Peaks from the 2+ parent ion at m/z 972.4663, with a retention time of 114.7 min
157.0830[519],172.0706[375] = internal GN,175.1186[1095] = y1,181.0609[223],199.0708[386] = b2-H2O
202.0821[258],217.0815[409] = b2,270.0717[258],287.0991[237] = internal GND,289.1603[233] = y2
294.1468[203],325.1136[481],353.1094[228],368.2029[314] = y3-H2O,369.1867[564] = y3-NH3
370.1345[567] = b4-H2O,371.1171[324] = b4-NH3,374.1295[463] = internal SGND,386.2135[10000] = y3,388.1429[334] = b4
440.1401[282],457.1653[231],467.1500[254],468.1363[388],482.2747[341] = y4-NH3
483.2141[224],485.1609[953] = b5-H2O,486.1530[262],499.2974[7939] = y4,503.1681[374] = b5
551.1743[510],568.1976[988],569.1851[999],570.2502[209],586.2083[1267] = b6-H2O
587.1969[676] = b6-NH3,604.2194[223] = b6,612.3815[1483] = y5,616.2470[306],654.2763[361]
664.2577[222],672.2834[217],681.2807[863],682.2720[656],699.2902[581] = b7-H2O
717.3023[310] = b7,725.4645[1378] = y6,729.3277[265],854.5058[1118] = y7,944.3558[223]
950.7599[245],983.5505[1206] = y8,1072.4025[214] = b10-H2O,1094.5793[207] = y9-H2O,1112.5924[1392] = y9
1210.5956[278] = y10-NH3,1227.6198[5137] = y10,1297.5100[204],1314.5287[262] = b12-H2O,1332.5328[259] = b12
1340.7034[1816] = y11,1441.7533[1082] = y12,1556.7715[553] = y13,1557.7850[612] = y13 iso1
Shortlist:
* ESGNDTIDEEELILPNR (prob. 99%)
Modified residues: none | Theoretical neutral mass: 1942.9120 Da | From protein: PHD finger protein 3 (PHF3, Q92576) | Measured neutral mass: 1942.918 Da | Residues whose order the peaks leave open: E1-S2, G3-N4

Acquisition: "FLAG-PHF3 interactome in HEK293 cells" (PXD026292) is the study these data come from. The biological material was derived from Homo sapiens. Conditions of this sample: strain: HEK293T; material: cells (anti-FLAG immunoprecipitate); time: 48 h after transfection. The proteins had been digested by trypsin. The instrument was Q Exactive, and the fragmentation method was HCD.